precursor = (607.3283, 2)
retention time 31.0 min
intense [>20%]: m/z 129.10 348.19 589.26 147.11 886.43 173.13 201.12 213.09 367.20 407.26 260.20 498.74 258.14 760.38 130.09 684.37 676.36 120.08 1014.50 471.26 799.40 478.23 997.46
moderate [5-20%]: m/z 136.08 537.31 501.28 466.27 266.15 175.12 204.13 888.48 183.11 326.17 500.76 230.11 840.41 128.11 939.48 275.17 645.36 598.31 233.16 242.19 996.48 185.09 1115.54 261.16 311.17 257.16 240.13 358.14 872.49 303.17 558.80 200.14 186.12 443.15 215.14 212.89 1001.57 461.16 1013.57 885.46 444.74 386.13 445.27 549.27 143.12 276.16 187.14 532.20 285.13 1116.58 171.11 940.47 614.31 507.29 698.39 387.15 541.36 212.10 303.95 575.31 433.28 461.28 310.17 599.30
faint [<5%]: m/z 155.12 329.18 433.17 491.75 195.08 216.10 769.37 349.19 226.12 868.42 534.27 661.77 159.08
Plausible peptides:
* PDLKDAEAVQK, 99%
Modifications: none
Molecular formula: C52H88N14O19
Precursor mass error: +5.8 ppm
Intensity explained: 29%
Protein match: Mitochondrial import receptor subunit TOM20 homolog (TOMM20, Q15388)
Measured neutral mass: 1212.642 Da
Assigned peaks: 129.10 y1-H2O; 130.09 y1-NH3; 147.11 y1; 185.09 a2; 195.08 b2-H2O; 213.09 b2; 257.16 y2-H2O; 258.14 y2-NH3; 275.17 y2; 326.17 b3; 387.15 int DAEA; 444.74 y8²⁺; 445.27 y4; 501.28 y9²⁺; 534.27 b10²⁺; 558.80 y10²⁺; 645.36 y6; 760.38 y7; 769.37 b7; 840.41 b8; 888.48 y8; 939.48 b9; 1001.57 y9; 1116.58 y10

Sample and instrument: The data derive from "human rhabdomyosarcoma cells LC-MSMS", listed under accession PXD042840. The specimen is from Homo sapiens. Sample details: strain: RD cell line; EV-A71 strain H; material: cells; medium: DMEM with 2% FBS; treatment: EV-A71 infection + vehicle (PBS); dose: MOI 0.01; time: 24 h. Proteolytic enzyme: trypsin. Setup: Q Exactive HF, HCD.